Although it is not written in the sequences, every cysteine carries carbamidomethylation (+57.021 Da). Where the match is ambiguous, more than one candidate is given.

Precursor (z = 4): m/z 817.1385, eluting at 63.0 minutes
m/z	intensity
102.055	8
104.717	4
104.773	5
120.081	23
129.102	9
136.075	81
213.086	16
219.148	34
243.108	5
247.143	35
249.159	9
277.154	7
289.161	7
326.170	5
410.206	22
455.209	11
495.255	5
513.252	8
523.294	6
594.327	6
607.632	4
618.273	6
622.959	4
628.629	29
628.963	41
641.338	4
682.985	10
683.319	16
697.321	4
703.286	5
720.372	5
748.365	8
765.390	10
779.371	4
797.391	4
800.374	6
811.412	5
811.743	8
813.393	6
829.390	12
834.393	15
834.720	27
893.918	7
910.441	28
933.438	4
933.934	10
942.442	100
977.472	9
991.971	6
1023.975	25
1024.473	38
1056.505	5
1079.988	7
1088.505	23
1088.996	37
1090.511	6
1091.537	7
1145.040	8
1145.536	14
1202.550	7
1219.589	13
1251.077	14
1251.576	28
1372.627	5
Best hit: VFYLAGNPDIEYPETM[+15.9949]QQQQQQKSHGGR
Reliability: almost certain, 99%
Next best: none close
Mods: oxidation on M16
Monoisotopic mass: 3264.5258 Da
Mass error: -0.3 ppm
Bonds covered: 15 of 27
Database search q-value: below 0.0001
Measured neutral mass: 3264.525 Da
Order not fixed by the main ion series: V1-F2, G6-N7, T15-Q22, S24-H25, G26-R28
Explained peaks:
* 102.06 = E immonium
* 120.08 = F immonium
* 136.08 = Y immonium
* 213.09 = int. PD
* 219.15 = a2
* 243.11 = int. AGN
* 247.14 = b2
* 249.16 = int. YL-28
* 277.15 = int. YL
* 289.16 = y3
* 326.17 = int. PDI
* 410.21 = b3
* 455.21 = int. PDIE
* 513.25 = y5
* 523.29 = b4
* 594.33 = b5
* 618.27 = int. PDIEY
* 628.63 = y16^3
* 628.96 = y16^3 isotope
* 641.34 = y6
* 682.99 = y17^3
* 683.32 = y17^3 isotope
* 748.37 = b7-17
* 765.39 = b7
* 797.39 = y14-64^2
* 829.39 = y14^2
* 834.39 = y21^3
* 834.72 = y21^3 isotope
* 893.92 = y15^2
* 910.44 = y16-64^2
* 933.44 = y16-18^2
* 933.93 = y16-17^2
* 942.44 = y16^2
* 977.47 = b9
* 991.97 = y17-64^2
* 1023.98 = y17^2
* 1024.47 = y17^2 isotope
* 1079.99 = y18-17^2
* 1088.51 = y18^2
* 1145.04 = y19^2
* 1145.54 = y19^2 isotope
* 1202.55 = y20^2
* 1219.59 = b11
* 1251.08 = y21^2
* 1251.58 = y21^2 isotope

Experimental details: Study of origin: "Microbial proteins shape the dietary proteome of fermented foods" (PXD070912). Proteins were digested with trypsin. Precursors were fragmented using HCD; instrument: Orbitrap Exploris 480.